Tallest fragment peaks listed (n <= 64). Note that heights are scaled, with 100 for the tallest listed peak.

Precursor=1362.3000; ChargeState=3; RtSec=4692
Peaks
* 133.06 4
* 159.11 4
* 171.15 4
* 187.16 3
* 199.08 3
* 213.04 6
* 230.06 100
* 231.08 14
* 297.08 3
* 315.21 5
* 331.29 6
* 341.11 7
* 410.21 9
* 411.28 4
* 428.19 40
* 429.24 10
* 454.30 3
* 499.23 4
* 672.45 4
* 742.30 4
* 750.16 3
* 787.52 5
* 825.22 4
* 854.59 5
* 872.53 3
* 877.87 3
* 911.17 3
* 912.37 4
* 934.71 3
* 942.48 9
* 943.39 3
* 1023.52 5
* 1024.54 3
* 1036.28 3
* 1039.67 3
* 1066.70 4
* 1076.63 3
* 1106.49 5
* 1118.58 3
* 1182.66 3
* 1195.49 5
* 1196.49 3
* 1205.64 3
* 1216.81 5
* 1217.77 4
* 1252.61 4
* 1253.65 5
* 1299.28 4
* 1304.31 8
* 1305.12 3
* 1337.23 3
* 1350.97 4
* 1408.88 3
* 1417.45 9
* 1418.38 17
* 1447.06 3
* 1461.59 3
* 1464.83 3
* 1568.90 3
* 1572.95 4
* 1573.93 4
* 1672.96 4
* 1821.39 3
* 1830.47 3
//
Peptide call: WQNKDDQGSTVGNGDQHPLGLDEDLLGPGVAEGEGAPTPN - 90%
Calculated mass: 4083.8682 Da
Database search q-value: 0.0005
Neutral mass: 4083.878 Da
Residues whose order the peaks leave open: W1-Q2, N3-D5, Q7-L19, G20-D24, P28-V30, A31-E32, G33-G35
Peak identities: 133.06 y1 | 230.06 y2 | 315.21 b2 | 331.29 y3 | 410.21 y4-H2O | 428.19 y4 | 499.23 y5 | 672.45 b5 | 742.30 y8 | 787.52 b6 | 942.48 y10 | 943.39 y10+i | 1023.52 y11-H2O | 1039.67 b19²⁺ | 1195.49 y13 | 1196.49 y13+i | 1252.61 y14 | 1304.31 b24²⁺ | 1417.45 b26²⁺

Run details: The sample was prepared from Homo sapiens. Conditions of this sample: strain: HEK; material: cell lysate; extract: GFP-Trap immunoprecipitation, on-bead trypsin/LysC digest; time: 2 days after transfection. Peptides were generated by digestion with trypsin. How were the spectra acquired? On Orbitrap Fusion, using HCD. Fragment tolerance: 0.5 m/z.